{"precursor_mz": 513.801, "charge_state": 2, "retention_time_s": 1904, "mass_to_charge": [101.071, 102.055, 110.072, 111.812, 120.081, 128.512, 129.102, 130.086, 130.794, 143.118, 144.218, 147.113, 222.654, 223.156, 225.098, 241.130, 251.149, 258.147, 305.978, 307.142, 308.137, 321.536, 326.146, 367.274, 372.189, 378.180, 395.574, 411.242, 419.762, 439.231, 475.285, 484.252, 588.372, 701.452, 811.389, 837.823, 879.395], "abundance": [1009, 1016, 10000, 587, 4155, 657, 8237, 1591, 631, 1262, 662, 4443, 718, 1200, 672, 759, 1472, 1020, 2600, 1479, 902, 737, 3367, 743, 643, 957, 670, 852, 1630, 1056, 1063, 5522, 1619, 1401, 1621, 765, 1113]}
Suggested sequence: TSHILSLQK [99%]
Elemental formula: C45H79N13O14; Theoretical neutral mass: 1025.5869 Da; Backbone bonds with an ion: 5 of 8; From protein: Golgin subfamily B member 1 (GOLGB1, Q14789); Organism: Homo sapiens; Order not fixed by the main ion series: T1-S2, S6-Q8
Fragment ions: 101.071 Imm-Q; 110.072 Imm-H; 129.102 y1-H2O; 130.086 y1-NH3; 147.113 y1; 223.156 int(HI-CO); 225.098 int(SH); 251.149 int(HI); 258.147 y2-NH3; 308.137 b3-H2O; 326.146 b3; 419.762 y7^2; 439.231 b4; 475.285 y4; 588.372 y5; 701.452 y6

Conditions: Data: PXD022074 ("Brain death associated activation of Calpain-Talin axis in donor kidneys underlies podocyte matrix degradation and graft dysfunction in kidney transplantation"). Sample from Homo sapiens. Experimental condition: run type: fraction series; material: kidney cortex biopsy, pooled; fraction: gel slice 03. The protease used was trypsin. MS instrument: Q Exactive HF.